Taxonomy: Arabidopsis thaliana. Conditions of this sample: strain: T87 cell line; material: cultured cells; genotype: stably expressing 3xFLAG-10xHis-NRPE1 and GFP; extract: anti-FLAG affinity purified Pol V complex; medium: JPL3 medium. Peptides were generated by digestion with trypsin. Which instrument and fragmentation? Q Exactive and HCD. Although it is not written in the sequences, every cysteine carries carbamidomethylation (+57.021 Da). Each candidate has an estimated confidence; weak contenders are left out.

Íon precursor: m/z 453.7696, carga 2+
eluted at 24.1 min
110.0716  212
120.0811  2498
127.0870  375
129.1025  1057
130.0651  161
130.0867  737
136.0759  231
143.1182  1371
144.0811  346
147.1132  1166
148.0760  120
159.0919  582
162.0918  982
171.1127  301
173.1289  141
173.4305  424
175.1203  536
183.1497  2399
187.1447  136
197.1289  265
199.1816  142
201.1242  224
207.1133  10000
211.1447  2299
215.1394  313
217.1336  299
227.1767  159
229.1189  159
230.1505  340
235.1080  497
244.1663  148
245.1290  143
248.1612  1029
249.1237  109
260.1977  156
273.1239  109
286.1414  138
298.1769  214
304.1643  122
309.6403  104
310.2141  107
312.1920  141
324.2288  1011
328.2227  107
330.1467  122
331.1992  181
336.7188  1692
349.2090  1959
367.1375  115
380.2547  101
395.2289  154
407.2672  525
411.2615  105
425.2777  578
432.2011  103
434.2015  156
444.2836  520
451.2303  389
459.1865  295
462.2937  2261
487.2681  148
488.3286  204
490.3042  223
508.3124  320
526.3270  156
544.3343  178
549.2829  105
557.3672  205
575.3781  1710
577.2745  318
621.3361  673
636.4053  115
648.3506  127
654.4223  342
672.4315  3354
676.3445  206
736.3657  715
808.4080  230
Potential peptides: {"SFPLLTTK": 0.99}
Formula: C43H71N9O12; Monoisotopic mass: 905.5222 Da; Order not fixed by the main ion series: S1-F2
Peaks accounted for: imm F (120.0811), y1-H2O (129.1025), y1-NH3 (130.0867), y1 (147.1132), PL-CO internal (183.1497), LT-CO internal (187.1447), LT-H2O internal (197.1289), LL-CO internal (199.1816), a2 (207.1133), PL internal (211.1447), LT internal (215.1394), FP-CO internal (217.1336), LL internal (227.1767), y2-H2O (230.1505), b2 (235.1080), FP internal (245.1290), y2 (248.1612), a3 (304.1643), LLT-H2O internal (310.2141), PLL internal (324.2288), LLT internal (328.2227), y3-H2O (331.1992), y6²⁺ (336.7188), y3 (349.2090), PLLT internal (425.2777), y4-H2O (444.2836), y4 (462.2937), PLLTT internal (526.3270), y5-H2O (557.3672), y5 (575.3781), y6-H2O (654.4223), y6 (672.4315)